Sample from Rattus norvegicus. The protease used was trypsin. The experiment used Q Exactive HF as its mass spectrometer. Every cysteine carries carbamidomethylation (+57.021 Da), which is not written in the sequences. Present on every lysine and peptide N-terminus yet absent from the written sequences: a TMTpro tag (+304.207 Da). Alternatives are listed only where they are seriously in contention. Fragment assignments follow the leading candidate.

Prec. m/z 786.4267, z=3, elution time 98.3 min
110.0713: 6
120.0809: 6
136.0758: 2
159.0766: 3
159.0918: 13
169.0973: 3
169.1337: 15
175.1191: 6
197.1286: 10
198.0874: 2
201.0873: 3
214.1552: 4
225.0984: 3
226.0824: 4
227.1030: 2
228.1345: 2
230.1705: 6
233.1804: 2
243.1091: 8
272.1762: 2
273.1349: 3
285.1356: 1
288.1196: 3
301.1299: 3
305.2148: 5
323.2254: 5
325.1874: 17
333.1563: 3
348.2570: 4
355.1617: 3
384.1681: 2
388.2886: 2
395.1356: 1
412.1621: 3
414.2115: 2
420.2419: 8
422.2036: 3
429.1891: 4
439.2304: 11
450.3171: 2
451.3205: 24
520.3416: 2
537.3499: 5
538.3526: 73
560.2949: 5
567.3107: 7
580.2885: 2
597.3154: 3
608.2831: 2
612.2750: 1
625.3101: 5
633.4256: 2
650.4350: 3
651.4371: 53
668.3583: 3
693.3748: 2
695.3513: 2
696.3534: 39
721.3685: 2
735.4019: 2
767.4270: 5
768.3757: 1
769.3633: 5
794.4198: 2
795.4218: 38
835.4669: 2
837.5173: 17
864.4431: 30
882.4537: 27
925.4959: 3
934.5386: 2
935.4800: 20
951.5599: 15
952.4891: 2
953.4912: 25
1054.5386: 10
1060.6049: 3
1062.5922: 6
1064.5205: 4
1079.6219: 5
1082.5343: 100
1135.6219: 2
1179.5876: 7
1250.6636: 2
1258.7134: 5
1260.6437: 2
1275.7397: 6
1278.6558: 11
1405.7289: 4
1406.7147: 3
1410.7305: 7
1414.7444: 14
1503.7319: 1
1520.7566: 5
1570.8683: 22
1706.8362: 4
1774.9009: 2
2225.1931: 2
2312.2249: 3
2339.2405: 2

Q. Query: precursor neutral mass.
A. 2356.258 Da; that is (m/z − 1.00728) times 3.

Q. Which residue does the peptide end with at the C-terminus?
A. Lysine (K).

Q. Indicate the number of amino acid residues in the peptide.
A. 15 residues in total.

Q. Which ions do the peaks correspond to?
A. 1082.5343 -> b7, 538.3526 -> y2, 651.4371 -> y3, 696.3534 -> b3, 795.4218 -> b4, 864.4431 -> b5-H2O, 882.4537 -> b5, 953.4912 -> b6, 451.3205 -> y1, 935.4800 -> b6-H2O, 837.5173 -> y4, 325.1874 -> internal PVQ, 951.5599 -> y5, 169.1337 -> internal PV-CO, 159.0918 -> imm. W, 1278.6558 -> b9, 439.2304 -> internal PVQN, 1054.5386 -> a7, 197.1286 -> internal PV, 243.1091 -> internal QN, 420.2419 -> b1, 567.3107 -> b2, 1179.5876 -> b8, 1275.7397 -> y8, 120.0809 -> imm. F, 1062.5922 -> y6-NH3, 1258.7134 -> y8-NH3, 1520.7566 -> b11, 1079.6219 -> y6, 305.2148 -> whole tag, 625.3101 -> internal PVQNW, 767.4270 -> a4, 1064.5205 -> b7-H2O, 1706.8362 -> b12, 429.1891 -> internal QNW, 925.4959 -> a6, 668.3583 -> a3, 301.1299 -> internal NW, 273.1349 -> internal NW-CO, 159.0766 -> internal SA, 288.1196 -> internal SAE, 1406.7147 -> b10, 201.0873 -> internal AE, 934.5386 -> y5-NH3, 228.1345 -> internal VQ, 414.2115 -> internal NWL, 1250.6636 -> a9, 520.3416 -> y2-H2O, 633.4256 -> y3-H2O, 227.1030 -> internal EP, 1260.6437 -> b9-H2O, 1503.7319 -> b11-NH3

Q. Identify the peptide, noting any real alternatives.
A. DFEVSAEPVQNWLSK, probability 99%

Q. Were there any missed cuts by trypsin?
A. No missed sites.

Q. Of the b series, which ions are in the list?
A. b1, b2, b3, b4, b5, b6, b7, b8, b9, b10, b11 and b12.

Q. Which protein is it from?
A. Spectrin repeat containing nuclear envelope protein 1 (Syne1, A0ABK0LEP2), residues 3165 to 3179.